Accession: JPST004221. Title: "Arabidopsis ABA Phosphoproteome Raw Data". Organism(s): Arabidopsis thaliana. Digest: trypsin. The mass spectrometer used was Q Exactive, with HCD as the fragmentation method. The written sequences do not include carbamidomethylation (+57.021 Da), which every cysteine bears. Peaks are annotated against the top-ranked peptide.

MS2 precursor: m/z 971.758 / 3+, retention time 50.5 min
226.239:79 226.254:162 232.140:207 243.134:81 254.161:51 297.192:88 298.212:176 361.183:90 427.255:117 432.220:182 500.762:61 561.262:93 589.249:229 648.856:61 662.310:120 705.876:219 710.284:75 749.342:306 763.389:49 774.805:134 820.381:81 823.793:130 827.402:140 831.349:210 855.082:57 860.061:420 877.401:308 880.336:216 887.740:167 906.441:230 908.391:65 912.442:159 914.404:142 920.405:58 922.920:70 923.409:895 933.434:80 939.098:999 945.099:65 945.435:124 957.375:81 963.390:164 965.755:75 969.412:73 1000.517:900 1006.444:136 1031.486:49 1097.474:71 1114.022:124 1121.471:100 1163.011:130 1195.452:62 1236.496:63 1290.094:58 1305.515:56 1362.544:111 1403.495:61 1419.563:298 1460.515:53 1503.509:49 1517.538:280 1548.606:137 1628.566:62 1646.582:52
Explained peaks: 939.10 prec-H3PO4+++, 1000.52 y12, 860.06 y26+++, 589.25 b5, 705.88 y17++, 232.14 y2, 1163.01 y24++, 1114.02 y24-H3PO4++, 297.19 int PAK, 957.38 b17++, 965.76 prec-H2O+++, 908.39 b17-H3PO4++, 500.76 y12++, 648.86 y15++, 920.41 y27+++, 763.39 y18++, 1503.51 b12
Assignment: GPT[Phospho]PRPS[Phospho]NYEEDGGPAKPTAAGTAAGAGR (uncertain); or GPT[Phospho]PRPSNY[Phospho]EEDGGPAKPTAAGTAAGAGR (outside chance)
Precursor neutral mass: 2912.252 Da